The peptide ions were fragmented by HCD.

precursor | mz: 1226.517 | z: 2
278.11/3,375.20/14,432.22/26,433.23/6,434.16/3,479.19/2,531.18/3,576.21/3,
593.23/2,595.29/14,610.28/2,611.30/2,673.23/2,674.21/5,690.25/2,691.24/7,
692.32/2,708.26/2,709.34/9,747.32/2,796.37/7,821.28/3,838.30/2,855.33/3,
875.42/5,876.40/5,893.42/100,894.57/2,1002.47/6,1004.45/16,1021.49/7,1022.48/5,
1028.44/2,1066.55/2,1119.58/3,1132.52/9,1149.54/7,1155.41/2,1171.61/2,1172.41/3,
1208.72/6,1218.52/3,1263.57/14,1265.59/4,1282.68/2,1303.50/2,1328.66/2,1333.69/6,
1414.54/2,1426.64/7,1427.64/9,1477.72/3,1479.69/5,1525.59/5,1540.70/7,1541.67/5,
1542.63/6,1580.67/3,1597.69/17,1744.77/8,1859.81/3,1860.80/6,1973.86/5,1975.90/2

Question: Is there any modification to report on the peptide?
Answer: No, there is none to report.

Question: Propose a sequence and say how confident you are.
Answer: GSGNYNDFGNYNQQPSNYGPMK
Chance of being right: 99%
Competing matches: nothing close

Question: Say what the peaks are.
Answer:
278.11: internal-NY
375.20: y3
432.22: y4
434.16: internal-NDFG
479.19: b5
576.21: b6-17
593.23: b6
595.29: y5
690.25: b7-18
691.24: b7-17
692.32: y6-17
708.26: b7
709.34: y6
796.37: y7
838.30: b8-17
855.33: b8
875.42: y8-18
876.40: y8-17
893.42: y8
1004.45: y9-17
1021.49: y9
1132.52: y10-17
1149.54: y10
1172.41: b11-17
1263.57: y11
1303.50: b12
1414.54: b13-17
1426.64: y12
1427.64: y12 iso1
1540.70: y13
1580.67: y14-17
1597.69: y14
1744.77: y15
1859.81: y16
1860.80: y16 iso1
1973.86: y17

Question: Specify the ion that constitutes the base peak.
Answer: m/z: 893.42 | Ion: y8 | Description: the last 8 residues (PSNYGPMK), charge 1+